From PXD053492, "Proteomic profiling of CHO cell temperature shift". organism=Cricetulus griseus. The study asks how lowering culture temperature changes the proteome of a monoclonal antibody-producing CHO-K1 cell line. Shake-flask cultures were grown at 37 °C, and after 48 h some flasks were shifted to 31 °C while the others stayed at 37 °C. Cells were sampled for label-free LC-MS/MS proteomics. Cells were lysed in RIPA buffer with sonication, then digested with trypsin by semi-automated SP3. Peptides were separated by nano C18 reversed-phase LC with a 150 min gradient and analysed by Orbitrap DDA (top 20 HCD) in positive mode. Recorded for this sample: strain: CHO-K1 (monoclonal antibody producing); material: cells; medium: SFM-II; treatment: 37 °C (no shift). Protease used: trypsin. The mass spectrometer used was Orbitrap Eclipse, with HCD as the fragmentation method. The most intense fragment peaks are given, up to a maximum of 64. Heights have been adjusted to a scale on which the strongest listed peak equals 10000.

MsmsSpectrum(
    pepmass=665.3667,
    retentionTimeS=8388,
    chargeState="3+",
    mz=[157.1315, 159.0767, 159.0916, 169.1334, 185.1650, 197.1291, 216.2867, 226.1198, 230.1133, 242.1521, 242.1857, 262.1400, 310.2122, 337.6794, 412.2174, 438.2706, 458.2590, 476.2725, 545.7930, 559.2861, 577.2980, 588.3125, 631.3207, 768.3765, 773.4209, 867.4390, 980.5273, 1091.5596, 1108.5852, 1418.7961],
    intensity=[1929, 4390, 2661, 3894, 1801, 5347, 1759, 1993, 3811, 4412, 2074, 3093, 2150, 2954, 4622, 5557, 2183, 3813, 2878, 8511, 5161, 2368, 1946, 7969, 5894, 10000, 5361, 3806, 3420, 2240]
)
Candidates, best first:
1) TGAFSIPVIQIVYETLKD, 99%
Modifications: none
Molecular formula: C93H148N20O28
Error: +0.5 ppm
Explained intensity: 79%
Bond coverage: 10 of 17
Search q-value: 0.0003
Taxon: Cricetulus griseus
Cleavage: one end was not made by the enzyme
Residues the ladder does not order: T1-G2, F4-I6, P7-V8, Y13-E14, T15-L16, K17-D18
Peak assignments:
- 159.08: b2
- 169.13: internal PV-CO
- 197.13: internal PV
- 230.11: b3
- 242.15: internal IQ
- 242.19: internal LK
- 262.14: y2
- 310.21: internal IPV
- 438.27: internal PVIQ
- 458.26: y4-H2O
- 476.27: y4
- 545.79: y9-H2O 2+
- 559.29: b6-H2O
- 577.30: b6
- 768.38: y6
- 773.42: b8
- 867.44: y7
- 980.53: y8
- 1091.56: y9-NH3
- 1108.59: y9